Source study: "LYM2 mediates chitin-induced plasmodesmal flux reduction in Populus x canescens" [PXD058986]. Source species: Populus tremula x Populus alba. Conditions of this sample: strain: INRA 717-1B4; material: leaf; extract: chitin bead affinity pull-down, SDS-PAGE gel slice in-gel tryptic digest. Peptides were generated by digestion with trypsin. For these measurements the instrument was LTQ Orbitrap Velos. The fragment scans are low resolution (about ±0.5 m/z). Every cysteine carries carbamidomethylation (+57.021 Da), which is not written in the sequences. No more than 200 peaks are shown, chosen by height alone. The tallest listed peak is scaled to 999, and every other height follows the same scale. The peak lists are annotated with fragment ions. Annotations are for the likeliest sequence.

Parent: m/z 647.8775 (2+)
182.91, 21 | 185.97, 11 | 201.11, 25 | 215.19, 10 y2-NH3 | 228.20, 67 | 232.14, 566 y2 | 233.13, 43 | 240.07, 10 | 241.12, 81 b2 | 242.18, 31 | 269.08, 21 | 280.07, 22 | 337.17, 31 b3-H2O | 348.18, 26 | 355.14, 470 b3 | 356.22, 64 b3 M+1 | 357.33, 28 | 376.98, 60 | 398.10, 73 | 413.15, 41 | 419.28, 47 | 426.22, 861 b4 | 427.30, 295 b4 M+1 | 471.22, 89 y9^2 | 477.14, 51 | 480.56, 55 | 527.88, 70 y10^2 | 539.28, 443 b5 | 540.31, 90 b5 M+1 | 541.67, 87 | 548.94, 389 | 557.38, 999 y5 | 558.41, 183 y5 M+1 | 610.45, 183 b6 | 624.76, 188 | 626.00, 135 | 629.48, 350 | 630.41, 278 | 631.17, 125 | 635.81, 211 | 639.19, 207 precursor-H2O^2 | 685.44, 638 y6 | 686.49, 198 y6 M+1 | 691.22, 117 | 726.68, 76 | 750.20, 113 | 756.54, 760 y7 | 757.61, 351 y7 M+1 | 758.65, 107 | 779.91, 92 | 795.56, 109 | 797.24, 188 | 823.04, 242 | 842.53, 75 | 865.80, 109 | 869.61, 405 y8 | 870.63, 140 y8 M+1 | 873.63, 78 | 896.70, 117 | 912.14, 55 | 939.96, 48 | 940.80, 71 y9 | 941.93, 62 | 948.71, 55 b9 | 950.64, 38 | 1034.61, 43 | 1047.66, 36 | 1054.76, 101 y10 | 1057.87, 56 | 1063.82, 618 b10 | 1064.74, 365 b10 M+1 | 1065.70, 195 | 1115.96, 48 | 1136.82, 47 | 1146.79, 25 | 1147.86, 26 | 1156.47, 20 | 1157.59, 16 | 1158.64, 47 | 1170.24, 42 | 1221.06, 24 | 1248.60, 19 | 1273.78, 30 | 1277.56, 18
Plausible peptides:
#1 [+27.9949]-VINALAKPIDGR - 90%
Modifications: formylation on the N-terminus | Molecular formula: C57H99N17O17 | Monoisotopic mass: 1293.7405 Da | Error: -0.0 ppm | Explained intensity: 64% | Cleavages seen: 8 of 11 | Measured neutral mass: 1293.740 Da | Stretches of unproven order: V1-I2, P8-I9, G11-R12